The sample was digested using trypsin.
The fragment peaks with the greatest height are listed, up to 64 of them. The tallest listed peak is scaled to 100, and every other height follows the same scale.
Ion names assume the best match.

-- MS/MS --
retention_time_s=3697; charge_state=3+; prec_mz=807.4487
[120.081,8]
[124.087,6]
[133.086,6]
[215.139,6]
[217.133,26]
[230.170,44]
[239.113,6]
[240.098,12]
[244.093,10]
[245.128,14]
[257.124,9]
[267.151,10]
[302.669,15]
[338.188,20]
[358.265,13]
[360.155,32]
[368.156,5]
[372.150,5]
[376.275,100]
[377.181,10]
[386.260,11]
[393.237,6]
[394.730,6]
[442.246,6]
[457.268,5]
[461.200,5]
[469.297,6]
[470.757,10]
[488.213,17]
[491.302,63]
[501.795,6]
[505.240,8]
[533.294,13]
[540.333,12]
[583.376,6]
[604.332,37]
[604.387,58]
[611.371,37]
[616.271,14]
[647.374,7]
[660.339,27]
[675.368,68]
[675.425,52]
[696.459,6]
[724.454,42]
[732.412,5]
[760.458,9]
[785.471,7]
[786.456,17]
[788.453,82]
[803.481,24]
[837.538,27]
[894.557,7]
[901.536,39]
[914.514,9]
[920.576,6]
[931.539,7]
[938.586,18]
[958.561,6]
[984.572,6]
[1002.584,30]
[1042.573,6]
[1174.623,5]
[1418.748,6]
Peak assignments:
376.275: y1 +K[+229.1629]
491.302: y2 +D
604.387: y3 +L
675.425: y4 +A
803.481: y5 +Q
931.539: y6 +Q
1174.623: y8 +DQ
1418.748: y10 +PF
386.260: b2 +[+229.1629]-GV
533.294: b3 +M[+15.9949]
604.332: b4 +A
675.368: b5 +A
788.453: b6 +L
901.536: b7 +L
1002.584: b8 +T
785.471: y5-H2O
786.456: y5-NH3
393.237: y5-H2O++
914.514: y6-NH3
457.268: y6-H2O++
1042.573: y7-NH3
469.297: b3-CH4SO
540.333: b4-CH4SO
611.371: b5-CH4SO
724.454: b6-CH4SO
837.538: b7-CH4SO
938.586: b8-CH4SO
984.572: b8-H2O
358.265: a2
647.374: a5
760.458: a6
215.139: int. LT
217.133: int. PF-CO
244.093: int. DQ
245.128: int. PF
257.124: int. QQ
360.155: int. PFD
372.150: int. DQQ
461.200: int. TPFD
488.213: int. PFDQ
616.271: int. PFDQQ
120.081: imm F
230.170: intact tag
First choice: [+229.1629]-GVM[+15.9949]AALLTPFDQQQALDK[+229.1629] (99%)
Theoretical neutral mass: 2419.3187 Da
Matched intensity: 84%
Backbone bonds with an ion: 14 of 17
Stretches of unproven order: G1-V2, P9-F10, D11-Q12